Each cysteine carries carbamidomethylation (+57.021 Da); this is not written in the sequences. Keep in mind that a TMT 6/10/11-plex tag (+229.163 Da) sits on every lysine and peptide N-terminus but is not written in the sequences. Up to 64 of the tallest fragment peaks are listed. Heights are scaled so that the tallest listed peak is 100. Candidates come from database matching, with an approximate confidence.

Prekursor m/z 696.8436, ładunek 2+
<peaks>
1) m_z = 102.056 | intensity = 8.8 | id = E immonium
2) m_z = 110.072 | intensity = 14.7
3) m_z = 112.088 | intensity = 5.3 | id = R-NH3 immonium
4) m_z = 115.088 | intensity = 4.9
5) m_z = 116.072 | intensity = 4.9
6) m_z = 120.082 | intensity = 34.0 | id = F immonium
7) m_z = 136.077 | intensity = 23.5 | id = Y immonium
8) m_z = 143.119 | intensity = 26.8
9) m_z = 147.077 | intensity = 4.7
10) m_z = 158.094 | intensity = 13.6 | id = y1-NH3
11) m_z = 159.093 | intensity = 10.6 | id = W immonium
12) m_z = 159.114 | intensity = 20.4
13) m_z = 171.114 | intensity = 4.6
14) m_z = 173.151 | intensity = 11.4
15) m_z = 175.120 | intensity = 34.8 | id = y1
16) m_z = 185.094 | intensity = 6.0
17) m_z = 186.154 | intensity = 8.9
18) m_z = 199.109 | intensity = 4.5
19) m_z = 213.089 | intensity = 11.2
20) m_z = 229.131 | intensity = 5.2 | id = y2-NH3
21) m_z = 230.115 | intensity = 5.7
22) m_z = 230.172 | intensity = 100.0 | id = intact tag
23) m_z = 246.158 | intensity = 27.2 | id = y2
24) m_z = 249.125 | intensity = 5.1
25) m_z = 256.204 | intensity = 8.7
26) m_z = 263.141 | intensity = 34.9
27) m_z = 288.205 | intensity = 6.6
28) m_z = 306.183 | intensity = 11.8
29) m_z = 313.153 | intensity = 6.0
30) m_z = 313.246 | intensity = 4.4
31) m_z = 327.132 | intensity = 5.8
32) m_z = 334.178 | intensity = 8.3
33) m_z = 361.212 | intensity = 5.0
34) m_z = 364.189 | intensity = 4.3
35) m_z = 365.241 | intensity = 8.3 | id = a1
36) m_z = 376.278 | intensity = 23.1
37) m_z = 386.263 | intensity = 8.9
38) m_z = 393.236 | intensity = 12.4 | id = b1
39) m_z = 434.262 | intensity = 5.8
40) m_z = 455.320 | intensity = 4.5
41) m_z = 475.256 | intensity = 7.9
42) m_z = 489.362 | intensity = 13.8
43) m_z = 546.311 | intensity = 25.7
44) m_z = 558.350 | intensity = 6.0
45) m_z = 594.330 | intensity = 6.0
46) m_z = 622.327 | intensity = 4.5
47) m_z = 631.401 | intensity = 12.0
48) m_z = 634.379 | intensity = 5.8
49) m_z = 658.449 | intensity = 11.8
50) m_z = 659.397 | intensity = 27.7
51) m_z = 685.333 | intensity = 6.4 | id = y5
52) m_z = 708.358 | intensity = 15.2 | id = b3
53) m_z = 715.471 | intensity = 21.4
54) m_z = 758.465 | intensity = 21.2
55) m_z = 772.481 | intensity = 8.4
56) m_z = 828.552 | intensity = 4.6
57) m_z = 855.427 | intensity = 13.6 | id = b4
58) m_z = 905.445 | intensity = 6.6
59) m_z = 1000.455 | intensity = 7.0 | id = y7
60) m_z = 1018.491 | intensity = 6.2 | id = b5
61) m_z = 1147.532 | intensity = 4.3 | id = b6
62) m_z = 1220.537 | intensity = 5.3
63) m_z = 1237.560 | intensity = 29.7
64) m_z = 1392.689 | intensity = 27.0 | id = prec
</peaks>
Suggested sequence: YWEFYEAR (confident)
PTMs: only the fixed ones
Formula: C65[13C]4H90N13[15N]O17
Explained intensity: 43%
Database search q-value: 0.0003
Taxon: Cupriavidus necator
Specificity: one end was not made by the enzyme
Order not shown by the fragments: W2-E3

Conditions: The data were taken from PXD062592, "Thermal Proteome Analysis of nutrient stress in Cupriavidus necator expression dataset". This one is from Cupriavidus necator H16. Sample details: strain: H16; material: cells. Digested with trypsin. For these measurements the instrument was Q Exactive. The peak lists were processed by MaxQuant, which moves fragments of known charge to their 1+ m/z.